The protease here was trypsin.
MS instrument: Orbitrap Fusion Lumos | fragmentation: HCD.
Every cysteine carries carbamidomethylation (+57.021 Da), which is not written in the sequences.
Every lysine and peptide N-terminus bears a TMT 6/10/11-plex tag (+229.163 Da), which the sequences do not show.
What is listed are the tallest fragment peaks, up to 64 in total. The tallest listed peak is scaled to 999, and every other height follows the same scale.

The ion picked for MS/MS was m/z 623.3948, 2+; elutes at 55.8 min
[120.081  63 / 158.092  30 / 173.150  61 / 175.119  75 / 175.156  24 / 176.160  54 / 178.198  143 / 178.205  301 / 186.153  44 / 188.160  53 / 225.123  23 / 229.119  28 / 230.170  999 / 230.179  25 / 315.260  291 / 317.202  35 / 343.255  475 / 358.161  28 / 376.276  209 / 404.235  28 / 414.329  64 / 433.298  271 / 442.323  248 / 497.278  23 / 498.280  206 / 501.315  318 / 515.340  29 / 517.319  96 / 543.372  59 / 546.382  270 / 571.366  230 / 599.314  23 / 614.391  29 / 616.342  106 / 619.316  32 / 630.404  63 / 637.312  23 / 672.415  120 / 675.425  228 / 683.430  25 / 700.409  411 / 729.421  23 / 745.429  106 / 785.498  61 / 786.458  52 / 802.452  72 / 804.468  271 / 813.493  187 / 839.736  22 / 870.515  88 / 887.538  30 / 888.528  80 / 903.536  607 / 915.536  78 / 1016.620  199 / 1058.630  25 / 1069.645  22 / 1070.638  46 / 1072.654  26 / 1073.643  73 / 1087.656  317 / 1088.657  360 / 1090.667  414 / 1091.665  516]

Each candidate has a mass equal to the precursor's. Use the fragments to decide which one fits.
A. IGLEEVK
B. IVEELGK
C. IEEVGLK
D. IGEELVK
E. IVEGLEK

Option B. Series b and y, matched ions: 4 for A, 12 for B, 6 for C, 4 for D and 8 for E.

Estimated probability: 99%
Interpreted peaks:
| m/z | ion |
|---|---|
| 229.12 | internal-VE |
| 230.17 | cleaved tag |
| 315.26 | a1 |
| 343.26 | b1 |
| 358.16 | internal-VEE |
| 376.28 | y1 |
| 414.33 | a2 |
| 433.30 | y2 |
| 442.32 | b2 |
| 543.37 | a3 |
| 546.38 | y3 |
| 571.37 | b3 |
| 614.39 | precursor-H2O^2+ |
| 672.42 | a4 |
| 675.43 | y4 |
| 700.41 | b4 |
| 785.50 | a5 |
| 786.46 | y5-H2O |
| 804.47 | y5 |
| 813.49 | b5 |
| 870.52 | b6 |
| 903.54 | y6 |